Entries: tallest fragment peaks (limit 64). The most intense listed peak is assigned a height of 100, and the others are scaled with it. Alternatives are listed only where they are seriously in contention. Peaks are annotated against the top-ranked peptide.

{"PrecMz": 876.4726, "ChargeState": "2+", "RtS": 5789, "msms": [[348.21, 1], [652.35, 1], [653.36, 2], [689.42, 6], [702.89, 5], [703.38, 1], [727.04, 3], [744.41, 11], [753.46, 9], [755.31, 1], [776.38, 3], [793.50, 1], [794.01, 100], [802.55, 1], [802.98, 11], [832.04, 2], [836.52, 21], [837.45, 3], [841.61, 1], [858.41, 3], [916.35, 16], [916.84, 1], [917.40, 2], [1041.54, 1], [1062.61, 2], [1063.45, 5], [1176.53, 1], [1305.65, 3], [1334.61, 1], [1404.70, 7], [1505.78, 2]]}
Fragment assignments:
348.21 y3
916.35 y9
1063.45 y10
689.42 b4
836.52 b5
1062.61 b7
1305.65 b10
1404.70 b11
1505.78 b12
837.45 b5 13C
Plausible peptides:
  [+304.2071]-LSALFPEGGEVTVE 99%
Molecular formula: C73[13C]7H127N15[15N]2O26
Precursor mass error: -0.4 ppm
Matched intensity: 29%
Bond coverage: 6 of 13
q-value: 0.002
Protein match: Large ribosomal subunit protein uL15 (rplO, A0A291QDY6)
Protein positions: 86-99
Protein's organism: Streptomyces formicae
Specificity: one end was not made by the enzyme
Stretches of unproven order: L1-L4, P6-E7, G8-E10, V13-E14

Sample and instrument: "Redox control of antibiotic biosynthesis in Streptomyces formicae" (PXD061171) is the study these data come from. The sample comes from Streptomyces formicae. Sample details: material: whole-cell biomass; medium: SFM agar; time: 5 days growth. Enzyme used for proteolysis: trypsin. Tandem mass spectra were obtained on Orbitrap Eclipse by means of CID fragmentation. Fragment masses are of low resolution, good to about 0.5 m/z.